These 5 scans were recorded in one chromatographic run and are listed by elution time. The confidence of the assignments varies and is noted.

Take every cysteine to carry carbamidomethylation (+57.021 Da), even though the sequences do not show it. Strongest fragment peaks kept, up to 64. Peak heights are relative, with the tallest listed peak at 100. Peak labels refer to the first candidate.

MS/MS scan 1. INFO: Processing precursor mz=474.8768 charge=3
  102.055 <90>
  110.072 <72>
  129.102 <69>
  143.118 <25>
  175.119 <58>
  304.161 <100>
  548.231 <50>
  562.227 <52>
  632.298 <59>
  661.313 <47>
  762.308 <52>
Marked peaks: immonium E at 102.055; y1 at 175.119; y2 at 304.161; y4 at 548.231; b4 at 562.227; y5 at 661.313; b6 at 762.308
Best candidate: REM[+15.9949]EAELEDER 0.99
PTMs: oxidation on M3
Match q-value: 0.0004
Protein match: Myosin-9 (MYH9, P35579)
Protein's organism: Homo sapiens
Measured neutral mass: 1421.609 Da
Peptide ends: one end was not made by the enzyme

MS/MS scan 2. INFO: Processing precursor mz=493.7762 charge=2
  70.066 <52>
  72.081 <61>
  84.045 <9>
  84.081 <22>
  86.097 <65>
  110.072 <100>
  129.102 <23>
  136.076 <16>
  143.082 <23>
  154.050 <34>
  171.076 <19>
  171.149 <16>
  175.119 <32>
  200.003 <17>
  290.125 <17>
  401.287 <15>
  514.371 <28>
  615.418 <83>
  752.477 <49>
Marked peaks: immonium L/I at 86.097; immonium H at 110.072; b2-CH4SO at 171.076; y1 at 175.119; y3 at 401.287; y4 at 514.371; y5 at 615.418; y6 at 752.477
Best candidate: SM[+15.9949]HTLLLR 0.99
PTMs: oxidation on M2
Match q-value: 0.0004
Protein match: Myeloperoxidase (MPO, P05164)
Protein's organism: Homo sapiens
Measured neutral mass: 985.538 Da
Peptide ends: one end was not made by the enzyme

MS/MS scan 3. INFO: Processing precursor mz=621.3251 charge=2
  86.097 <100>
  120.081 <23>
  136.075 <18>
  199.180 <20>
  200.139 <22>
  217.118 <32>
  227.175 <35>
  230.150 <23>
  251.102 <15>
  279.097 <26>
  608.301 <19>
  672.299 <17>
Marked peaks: immonium L/I at 86.097; a2 at 199.180; y2 at 217.118; b2 at 227.175; y6-CH4SO at 608.301; y6 at 672.299
Best candidate: ILLTEPPM[+15.9949]NPT 0.65
Measured neutral mass: 1240.636 Da

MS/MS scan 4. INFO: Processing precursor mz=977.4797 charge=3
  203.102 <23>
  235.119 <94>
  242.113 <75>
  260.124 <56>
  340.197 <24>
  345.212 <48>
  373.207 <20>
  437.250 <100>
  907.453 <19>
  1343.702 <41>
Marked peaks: b2 at 203.102; internal PH at 235.119; b3-H2O at 242.113; b3 at 260.124; y3 at 340.197; a4 at 345.212; b4 at 373.207; y4 at 437.250; y12 at 1343.702
Best candidate: TTGIVM[+15.9949]DSGDGVTHTVPIYEGYALPHAI 0.60
Measured neutral mass: 2929.417 Da

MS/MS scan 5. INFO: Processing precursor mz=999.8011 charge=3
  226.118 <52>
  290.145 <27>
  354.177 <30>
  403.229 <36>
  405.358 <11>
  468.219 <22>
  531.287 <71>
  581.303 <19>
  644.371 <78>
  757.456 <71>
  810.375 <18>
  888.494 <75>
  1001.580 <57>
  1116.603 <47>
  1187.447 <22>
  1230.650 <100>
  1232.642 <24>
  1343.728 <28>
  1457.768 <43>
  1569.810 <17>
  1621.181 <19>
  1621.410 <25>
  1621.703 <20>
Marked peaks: internal PQ at 226.118; y2 at 290.145; internal PQQ at 354.177; y3 at 403.229; internal PQQN at 468.219; y4 at 531.287; internal PQQNL at 581.303; y5 at 644.371; y6 at 757.456; y7 at 888.494; y8 at 1001.580; y9 at 1116.603; b11 at 1187.447; y10 at 1230.650; y11 at 1343.728; y12 at 1457.768
Best candidate: SISSM[+15.9949]SENGYDPQQNLNDLMLLQLDR 0.90
PTMs: oxidation on M5
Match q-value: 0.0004
Protein match: Azurocidin (AZU1, P20160)
Protein's organism: Homo sapiens
Measured neutral mass: 2996.381 Da
Peptide ends: one end was not made by the enzyme

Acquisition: Sample organism: Homo sapiens. The sample: material: neutrophil extracellular trap proteins (nuclease-released); treatment: A23187 (calcium ionophore); dose: 3.8 µM; time: 4 h stimulation; medium: RPMI 1640 with 2% human AB serum. The digesting enzyme was trypsin. The peptides were measured on Q Exactive.